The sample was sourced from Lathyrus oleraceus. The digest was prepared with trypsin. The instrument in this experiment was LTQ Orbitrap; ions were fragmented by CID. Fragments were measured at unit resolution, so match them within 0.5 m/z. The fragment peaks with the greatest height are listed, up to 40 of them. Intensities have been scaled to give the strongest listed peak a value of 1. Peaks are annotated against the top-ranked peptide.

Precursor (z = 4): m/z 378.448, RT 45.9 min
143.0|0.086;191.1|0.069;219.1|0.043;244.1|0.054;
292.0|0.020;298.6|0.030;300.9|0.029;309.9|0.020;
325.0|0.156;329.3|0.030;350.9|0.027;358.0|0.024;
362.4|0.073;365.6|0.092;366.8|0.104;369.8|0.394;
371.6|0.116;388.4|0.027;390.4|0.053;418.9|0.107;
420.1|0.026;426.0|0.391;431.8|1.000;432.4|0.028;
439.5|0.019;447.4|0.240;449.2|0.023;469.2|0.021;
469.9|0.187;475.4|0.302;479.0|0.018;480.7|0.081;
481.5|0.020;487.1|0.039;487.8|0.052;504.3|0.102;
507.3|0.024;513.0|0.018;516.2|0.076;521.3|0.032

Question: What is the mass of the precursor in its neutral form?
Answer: The calculation (m/z − 1.00728) × 4 returns 1509.763 Da.

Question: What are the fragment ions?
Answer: a2 = 191.1, b2 = 219.1, b7++ = 366.8, y3 = 388.4, y6++ = 390.4, y7++ = 418.9, y11+++ = 431.8, y8++ = 447.4, y12+++ = 475.4, b4 or y9++ = 504.3

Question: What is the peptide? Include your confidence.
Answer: SMRENGGYEVIKK (0.99)

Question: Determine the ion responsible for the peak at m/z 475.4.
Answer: The signal at m/z 475.4 is annotated y12+++: the last 12 residues (MRENGGYEVIKK), charge 3+.